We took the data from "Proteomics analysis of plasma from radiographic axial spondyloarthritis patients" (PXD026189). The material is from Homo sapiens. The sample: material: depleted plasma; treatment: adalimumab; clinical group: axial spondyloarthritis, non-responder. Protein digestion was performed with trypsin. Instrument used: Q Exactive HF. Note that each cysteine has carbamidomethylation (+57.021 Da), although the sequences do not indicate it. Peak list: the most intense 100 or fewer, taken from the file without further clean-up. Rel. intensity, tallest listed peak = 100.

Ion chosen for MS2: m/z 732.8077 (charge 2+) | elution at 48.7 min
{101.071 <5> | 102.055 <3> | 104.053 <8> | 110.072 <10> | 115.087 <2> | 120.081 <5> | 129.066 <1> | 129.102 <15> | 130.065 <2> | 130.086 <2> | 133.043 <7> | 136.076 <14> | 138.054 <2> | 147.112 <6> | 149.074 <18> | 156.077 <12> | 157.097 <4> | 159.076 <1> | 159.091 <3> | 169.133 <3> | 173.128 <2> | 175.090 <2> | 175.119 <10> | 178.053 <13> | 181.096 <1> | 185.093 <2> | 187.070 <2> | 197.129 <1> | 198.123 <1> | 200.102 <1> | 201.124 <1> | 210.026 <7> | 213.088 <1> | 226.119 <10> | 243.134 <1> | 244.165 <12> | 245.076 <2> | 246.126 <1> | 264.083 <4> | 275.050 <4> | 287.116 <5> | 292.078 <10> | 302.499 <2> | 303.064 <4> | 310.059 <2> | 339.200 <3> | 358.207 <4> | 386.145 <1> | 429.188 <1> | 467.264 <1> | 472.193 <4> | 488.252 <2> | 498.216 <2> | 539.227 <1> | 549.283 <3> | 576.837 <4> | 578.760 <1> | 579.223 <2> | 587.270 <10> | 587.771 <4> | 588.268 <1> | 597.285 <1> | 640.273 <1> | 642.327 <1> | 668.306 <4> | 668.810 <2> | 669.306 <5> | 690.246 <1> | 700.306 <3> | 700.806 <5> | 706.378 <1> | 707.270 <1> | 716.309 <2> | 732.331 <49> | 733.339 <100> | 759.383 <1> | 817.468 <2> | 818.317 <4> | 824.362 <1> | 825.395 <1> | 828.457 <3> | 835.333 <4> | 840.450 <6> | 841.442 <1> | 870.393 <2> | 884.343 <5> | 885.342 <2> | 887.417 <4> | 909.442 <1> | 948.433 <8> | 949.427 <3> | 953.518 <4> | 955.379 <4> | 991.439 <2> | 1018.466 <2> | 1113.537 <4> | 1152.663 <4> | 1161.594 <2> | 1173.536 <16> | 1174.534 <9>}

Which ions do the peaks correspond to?
1173.536 y9, 136.076 imm Y, 156.077 y1, 292.078 b2, 110.072 imm H, 587.270 y9(2+), 1174.534 y9+i, 104.053 imm M, 948.433 y7, 133.043 imm C(cam), 287.116 y2, 101.071 imm Q, 587.771 y9(2+)+i, 264.083 a2, 818.317 y6-17, 835.333 y6, 339.200 internal PQL, 102.055 imm E, 579.223 y4, 690.246 y5-17, 588.268 y9(2+)+2i, 467.264 internal PQLQ, 578.760 y9-17(2+)

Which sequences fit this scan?
MCPQLQQYEMH (firm, 99%)